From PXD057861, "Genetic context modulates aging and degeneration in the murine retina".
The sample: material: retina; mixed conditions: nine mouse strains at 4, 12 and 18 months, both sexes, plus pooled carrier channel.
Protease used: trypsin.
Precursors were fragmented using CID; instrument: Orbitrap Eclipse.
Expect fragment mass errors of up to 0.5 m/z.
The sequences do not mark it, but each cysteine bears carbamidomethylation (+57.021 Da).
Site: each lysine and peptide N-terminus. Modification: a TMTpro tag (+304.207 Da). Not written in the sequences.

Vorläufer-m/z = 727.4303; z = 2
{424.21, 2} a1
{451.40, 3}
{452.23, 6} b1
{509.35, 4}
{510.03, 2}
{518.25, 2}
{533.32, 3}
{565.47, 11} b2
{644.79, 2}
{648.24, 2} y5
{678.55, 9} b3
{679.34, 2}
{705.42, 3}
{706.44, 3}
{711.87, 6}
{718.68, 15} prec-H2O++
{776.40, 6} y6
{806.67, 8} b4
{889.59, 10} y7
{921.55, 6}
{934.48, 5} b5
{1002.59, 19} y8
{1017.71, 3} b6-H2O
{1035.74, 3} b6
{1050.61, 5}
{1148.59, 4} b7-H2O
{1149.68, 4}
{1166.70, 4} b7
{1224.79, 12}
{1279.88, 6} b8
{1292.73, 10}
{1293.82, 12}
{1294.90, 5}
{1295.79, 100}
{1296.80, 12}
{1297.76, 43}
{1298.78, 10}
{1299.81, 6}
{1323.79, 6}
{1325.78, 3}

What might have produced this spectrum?
1) FLLQQTMLR (prob. 99%)

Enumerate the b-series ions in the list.
b1, b2, b3, b4, b5, b6, b7 and b8.